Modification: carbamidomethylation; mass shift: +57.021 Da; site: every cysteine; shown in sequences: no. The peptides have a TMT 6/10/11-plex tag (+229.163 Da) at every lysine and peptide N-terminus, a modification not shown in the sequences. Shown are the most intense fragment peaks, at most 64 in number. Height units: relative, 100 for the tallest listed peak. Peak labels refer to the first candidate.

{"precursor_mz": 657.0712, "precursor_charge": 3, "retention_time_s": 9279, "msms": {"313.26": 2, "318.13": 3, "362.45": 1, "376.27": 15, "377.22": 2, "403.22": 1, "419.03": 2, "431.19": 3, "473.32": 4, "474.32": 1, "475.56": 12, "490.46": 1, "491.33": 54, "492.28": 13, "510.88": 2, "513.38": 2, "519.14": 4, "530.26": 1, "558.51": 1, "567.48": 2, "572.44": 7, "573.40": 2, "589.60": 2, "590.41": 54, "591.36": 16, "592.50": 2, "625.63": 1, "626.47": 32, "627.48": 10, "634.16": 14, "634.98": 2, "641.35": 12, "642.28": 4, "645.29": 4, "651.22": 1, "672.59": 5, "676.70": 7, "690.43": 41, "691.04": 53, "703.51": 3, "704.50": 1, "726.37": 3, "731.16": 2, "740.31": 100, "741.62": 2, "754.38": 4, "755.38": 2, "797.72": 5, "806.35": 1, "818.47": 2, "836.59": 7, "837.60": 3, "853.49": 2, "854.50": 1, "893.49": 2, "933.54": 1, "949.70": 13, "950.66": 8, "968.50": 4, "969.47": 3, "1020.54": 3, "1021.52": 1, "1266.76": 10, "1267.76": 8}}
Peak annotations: 740.31: b12^2; 590.41: y3; 491.33: y2; 690.43: b11^2; 626.47: b4; 591.36: y3 13C; 376.27: y1; 634.16: b10^2; 492.28: y2 13C; 949.70: b7; 475.56: b7^2; 627.48: b4 13C; 1266.76: b10; 950.66: b7 13C; 1267.76: b10 13C; 836.59: b6; 572.44: y3-H2O; 797.72: b13^2; 672.59: y10^2; 473.32: y2-H2O; 703.51: y4; 837.60: b6 13C; 1020.54: y7; 513.38: b3; 818.47: y5; 377.22: y1 13C; 510.88: y7^2; 573.40: y3-H2O 13C; 704.50: y4 13C; 474.32: y2-H2O 13C; 1021.52: y7 13C
Interpretation: LGLIPLISDDIVDK
Match confidence: very high, 99%
Calculated mass: 1968.1913 Da
Explained intensity: 77%
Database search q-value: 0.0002
Species: Homo sapiens
Stretches of unproven order: L1-L3, P5-L6, S8-D9

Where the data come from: The sample was prepared from Homo sapiens. Sample details: fraction: 2. Enzyme used for proteolysis: trypsin. Fragmentation: CID; instrument: Orbitrap Fusion Lumos. Fragments were measured at unit resolution, so match them within 0.5 m/z.